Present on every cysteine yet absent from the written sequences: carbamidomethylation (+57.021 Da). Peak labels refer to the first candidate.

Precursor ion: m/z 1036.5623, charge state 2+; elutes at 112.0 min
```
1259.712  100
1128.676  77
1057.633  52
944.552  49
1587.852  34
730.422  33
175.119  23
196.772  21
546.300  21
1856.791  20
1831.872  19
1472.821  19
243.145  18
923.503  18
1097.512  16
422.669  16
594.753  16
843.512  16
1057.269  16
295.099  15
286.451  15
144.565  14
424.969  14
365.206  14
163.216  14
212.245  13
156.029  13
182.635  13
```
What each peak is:
175.12 → y(1) +R
546.30 → y(5)
730.42 → y(7) +AL
843.51 → y(8) +L
944.55 → y(9) +T
1057.63 → y(10) +I
1128.68 → y(11) +A
1259.71 → y(12) +M
1472.82 → y(14) +NV
1587.85 → y(15) +D
243.15 → internal NK
Peptide candidates:
1. INKEDNVMAITLALQTAAR: high, 99%
Mods: none; Calculated monoisotopic mass: 2071.1096 Da; Precursor error: +0.2 ppm; Backbone bonds with an ion: 10 of 18; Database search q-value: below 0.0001; Organism: Dicentrarchus labrax; Measured neutral mass: 2071.110 Da

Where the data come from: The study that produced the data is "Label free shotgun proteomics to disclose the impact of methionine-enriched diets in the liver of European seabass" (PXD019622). Material from Dicentrarchus labrax was analysed. The sample: material: liver; time: 85 days of feeding. Digested with trypsin. Data were collected on Q Exactive.